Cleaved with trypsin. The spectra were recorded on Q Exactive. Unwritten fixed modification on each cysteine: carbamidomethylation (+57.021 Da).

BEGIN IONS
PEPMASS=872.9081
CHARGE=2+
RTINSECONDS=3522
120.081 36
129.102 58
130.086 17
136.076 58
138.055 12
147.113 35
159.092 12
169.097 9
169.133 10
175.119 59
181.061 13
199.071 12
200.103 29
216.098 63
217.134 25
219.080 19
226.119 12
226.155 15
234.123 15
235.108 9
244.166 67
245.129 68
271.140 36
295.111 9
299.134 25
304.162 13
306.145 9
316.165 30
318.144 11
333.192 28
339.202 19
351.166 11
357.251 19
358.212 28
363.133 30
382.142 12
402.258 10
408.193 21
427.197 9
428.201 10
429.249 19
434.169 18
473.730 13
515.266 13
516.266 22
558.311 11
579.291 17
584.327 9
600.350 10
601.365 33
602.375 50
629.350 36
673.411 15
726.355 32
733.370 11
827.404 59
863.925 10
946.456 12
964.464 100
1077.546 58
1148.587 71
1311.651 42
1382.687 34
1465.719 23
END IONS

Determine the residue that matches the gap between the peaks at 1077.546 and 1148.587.
It works out to 71.041, which fits alanine (A) (residue mass 71.037).

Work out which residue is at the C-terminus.
Arginine (R)

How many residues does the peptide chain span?
The peptide has 14 residues.

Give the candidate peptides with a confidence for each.
  SQM[Oxidation]AYAIHTFFQER | confident

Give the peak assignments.
120.081  imm(F)
136.076  imm(Y)
175.119  y1
199.071  b2-NH3
216.098  b2
219.080  int. M[Oxidation]A
235.108  int. AY
299.134  b3-CH4SO
304.162  y2
306.145  int. AYA
363.133  b3
382.142  int. M[Oxidation]AY
434.169  b4
473.730  y7-H2O(2+)
579.291  y4
726.355  y5
827.404  y6
946.456  y7-H2O
964.464  y7
1077.546  y8
1148.587  y9
1311.651  y10
1382.687  y11
1465.719  y12-CH4SO

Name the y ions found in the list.
y1, y2, y4, y5, y6, y7, y8, y9, y10 and y11.

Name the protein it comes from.
Asparagine--tRNA ligase (asnS, Q73P19), residues 141 to 154.

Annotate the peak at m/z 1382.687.
The m/z 1382.687 peak is y11, meaning the last 11 residues (AYAIHTFFQER), charge 1+.

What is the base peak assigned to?
The ion observed at m/z 964.464 is y7. It represents the last 7 residues (HTFFQER), charge 1+.